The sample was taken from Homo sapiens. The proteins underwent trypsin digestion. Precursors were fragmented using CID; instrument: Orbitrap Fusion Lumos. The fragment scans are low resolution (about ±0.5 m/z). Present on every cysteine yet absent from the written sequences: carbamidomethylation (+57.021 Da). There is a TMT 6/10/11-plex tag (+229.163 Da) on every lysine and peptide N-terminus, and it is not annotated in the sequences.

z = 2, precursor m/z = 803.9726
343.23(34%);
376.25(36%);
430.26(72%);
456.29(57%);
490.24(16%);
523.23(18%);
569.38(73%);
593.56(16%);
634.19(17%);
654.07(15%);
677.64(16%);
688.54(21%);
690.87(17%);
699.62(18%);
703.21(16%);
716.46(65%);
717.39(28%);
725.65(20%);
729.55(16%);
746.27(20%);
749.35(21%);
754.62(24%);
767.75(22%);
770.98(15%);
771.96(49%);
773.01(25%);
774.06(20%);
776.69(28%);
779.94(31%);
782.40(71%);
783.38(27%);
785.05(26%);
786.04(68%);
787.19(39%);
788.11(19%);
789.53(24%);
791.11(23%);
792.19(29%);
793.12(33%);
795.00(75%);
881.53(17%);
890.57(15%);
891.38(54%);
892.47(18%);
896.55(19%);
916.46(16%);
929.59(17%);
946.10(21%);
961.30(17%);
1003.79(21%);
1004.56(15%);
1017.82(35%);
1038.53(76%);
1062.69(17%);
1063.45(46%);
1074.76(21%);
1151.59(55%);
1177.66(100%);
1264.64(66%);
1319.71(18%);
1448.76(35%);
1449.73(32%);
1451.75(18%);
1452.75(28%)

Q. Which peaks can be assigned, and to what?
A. y4 430.26, y7 +ATD 717.39, y9 +SS 891.38, y10 +F 1038.53, y11 +L 1151.59, y12 +L 1264.64, b1 +L 343.23, b2 +L 456.29, b3 +L 569.38, b4 +F 716.46, b6 +SS 890.57, b8 +AT 1062.69, b9 +D 1177.66, b11 +AA 1319.71, a4 688.54, precursor-H2O 2+ 795.00, y9 isotope 892.47

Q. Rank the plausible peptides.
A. {"LLLFSSATDAAIR": "99%"}

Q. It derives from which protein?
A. Transducin beta-like protein 3 (TBL3, Q12788), residues 166 to 178.

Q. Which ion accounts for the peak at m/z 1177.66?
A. The identity of the m/z 1177.66 peak is b9: the first 9 residues (LLLFSSATD), charge 1+.